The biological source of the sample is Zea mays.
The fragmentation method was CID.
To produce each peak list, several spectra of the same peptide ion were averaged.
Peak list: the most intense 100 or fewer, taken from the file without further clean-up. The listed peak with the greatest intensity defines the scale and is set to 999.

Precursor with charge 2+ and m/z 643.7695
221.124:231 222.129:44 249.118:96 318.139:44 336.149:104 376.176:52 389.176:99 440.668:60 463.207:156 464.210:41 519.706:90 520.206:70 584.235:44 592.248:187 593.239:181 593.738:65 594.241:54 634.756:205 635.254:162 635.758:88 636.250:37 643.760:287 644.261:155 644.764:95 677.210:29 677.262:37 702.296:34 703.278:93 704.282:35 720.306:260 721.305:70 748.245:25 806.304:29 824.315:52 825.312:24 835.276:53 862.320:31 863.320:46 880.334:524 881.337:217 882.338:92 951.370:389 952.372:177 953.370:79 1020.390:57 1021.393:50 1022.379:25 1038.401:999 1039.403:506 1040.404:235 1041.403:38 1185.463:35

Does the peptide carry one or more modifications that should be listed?
Yes. Modification list: carbamidomethylation on C5.

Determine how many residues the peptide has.
The peptide is 12 residues long.

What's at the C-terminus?
Lysine (K).

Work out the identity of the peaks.
y10 1038.401
y8 880.334
y10 M+1 1039.403
y9 951.370
p++ 643.760
y7 720.306
y10 M+2 1040.404
a2 221.124
y8 M+1 881.337
p-H2O++ 634.756
y6 592.248
y11++ 593.239
y9 M+1 952.372
p-H2O++ M+1 635.254
y5 463.207
p++ M+1 644.261
b3 336.149
b4-H2O 389.176
b2 249.118
p++ M+2 644.764
y7-NH3 703.278
y8 M+2 882.338
y10++ 519.706
p-H2O++ M+2 635.758
y9 M+2 953.370
y7 M+1 721.305
y10++ M+1 520.206
y11++ M+1 593.738
y8++ 440.668
y10-H2O 1020.390
y11++ M+2 594.241
b7 824.315
y4 376.176
y10-H2O M+1 1021.393
y8-NH3 863.320
a2 M+1 222.129
b3-H2O 318.139
y11-H2O++ 584.235
y5 M+1 464.210
y10 M+3 1041.403
b6-H2O 677.262
p-H2O++ M+3 636.250
y11 1185.463
y7-NH3 M+1 704.282
y7-H2O 702.296
y8-H2O 862.320
b7-H2O 806.304
b7 M+1 825.312

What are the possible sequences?
TFSAC[Carbamidomethyl]QESGDGK
Posterior probability: 99%

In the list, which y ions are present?
y4, y5, y6, y7, y8, y9, y10 and y11.